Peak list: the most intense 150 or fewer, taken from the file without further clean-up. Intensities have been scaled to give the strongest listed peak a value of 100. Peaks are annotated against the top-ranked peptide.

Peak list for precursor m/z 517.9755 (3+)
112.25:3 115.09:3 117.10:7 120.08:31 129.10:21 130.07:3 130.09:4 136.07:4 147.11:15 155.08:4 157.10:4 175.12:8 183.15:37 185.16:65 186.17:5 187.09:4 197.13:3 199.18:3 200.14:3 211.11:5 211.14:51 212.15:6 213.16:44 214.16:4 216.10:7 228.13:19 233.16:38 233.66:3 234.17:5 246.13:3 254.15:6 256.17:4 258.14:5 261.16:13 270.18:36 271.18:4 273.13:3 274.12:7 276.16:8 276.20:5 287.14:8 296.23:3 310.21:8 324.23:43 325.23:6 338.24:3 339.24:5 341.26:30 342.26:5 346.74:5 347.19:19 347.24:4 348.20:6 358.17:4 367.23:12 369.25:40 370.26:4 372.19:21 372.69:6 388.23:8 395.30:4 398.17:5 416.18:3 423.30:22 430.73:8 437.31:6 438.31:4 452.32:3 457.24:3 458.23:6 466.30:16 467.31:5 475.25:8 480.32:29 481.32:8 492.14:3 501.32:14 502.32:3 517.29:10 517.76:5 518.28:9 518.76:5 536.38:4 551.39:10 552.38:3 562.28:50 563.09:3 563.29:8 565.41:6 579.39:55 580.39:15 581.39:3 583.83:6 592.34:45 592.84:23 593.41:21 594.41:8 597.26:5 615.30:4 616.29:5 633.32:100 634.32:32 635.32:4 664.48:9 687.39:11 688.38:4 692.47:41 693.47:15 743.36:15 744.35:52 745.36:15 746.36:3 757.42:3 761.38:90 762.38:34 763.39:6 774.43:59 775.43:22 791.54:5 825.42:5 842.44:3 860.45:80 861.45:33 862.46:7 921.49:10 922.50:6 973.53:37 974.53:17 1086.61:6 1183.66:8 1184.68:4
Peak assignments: 147.11 -> y1 +K, 276.16 -> y2 +E, 347.19 -> y3 +A, 475.25 -> y4 +Q, 562.28 -> y5 +S, 633.32 -> y6 +A, 761.38 -> y7 +Q, 860.45 -> y8 +V, 430.73 -> y8^2, 973.53 -> y9 +I, 1086.61 -> y10 +I, 1183.66 -> y11 +P, 592.34 -> y11^2, 213.16 -> b2 +VL, 270.18 -> b3 +G, 369.25 -> b4 +V, 466.30 -> b5 +P, 579.39 -> b6 +I, 692.47 -> b7 +I, 791.54 -> b8 +V, 129.10 -> y1-H2O, 130.09 -> y1-NH3, 258.14 -> y2-H2O, 130.07 -> y2-NH3^2, 457.24 -> y4-H2O, 458.23 -> y4-NH3, 273.13 -> y5-NH3^2, 616.29 -> y6-NH3, 743.36 -> y7-H2O, 744.35 -> y7-NH3, 372.19 -> y7-H2O^2, 842.44 -> y8-H2O, 583.83 -> y11-NH3^2, 185.16 -> a2, 341.26 -> a4, 438.31 -> a5, 551.39 -> a6, 664.48 -> a7, 157.10 -> internal GV, 183.15 -> internal PI-CO, 197.13 -> internal VP, 211.14 -> internal PI, 216.10 -> internal SQ, 228.13 -> internal VQ, 254.15 -> internal GVP, 287.14 -> internal QAS, 310.21 -> internal VPI, 324.23 -> internal PII, 358.17 -> internal ASQA, 367.23 -> internal LGVP, 416.18 -> internal SQAE, 423.30 -> internal VPII, 186.17 -> a2 isotope, 212.15 -> internal PI isotope, 214.16 -> b2 isotope, 325.23 -> internal PII isotope, 342.26 -> a4 isotope, 348.20 -> y3 isotope, 370.26 -> b4 isotope, 372.69 -> y7-H2O^2 isotope, 467.31 -> b5 isotope, 563.29 -> y5 isotope, 580.39 -> b6 isotope, 581.39 -> b6 2nd isotope, 592.84 -> y11^2 isotope, 634.32 -> y6 isotope, 635.32 -> y6 2nd isotope, 693.47 -> b7 isotope, 745.36 -> y7-NH3 isotope, 746.36 -> y7-NH3 2nd isotope, 762.38 -> y7 isotope, 763.39 -> y7 2nd isotope, 861.45 -> y8 isotope, 862.46 -> y8 2nd isotope, 974.53 -> y9 isotope
Peptide: VLGVPIIVQASQAEK [firm]
PTMs: none
Molecular formula: C70H122N18O21
Calculated monoisotopic mass: 1550.9032 Da
Explained intensity: 76%
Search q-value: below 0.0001
Order taken from the database: V1-L2

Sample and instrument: The origin of the sample is Homo sapiens. Sample details: material: cell lysate affinity pull-down. Digestion: trypsin. Setup: Q Exactive Plus, HCD.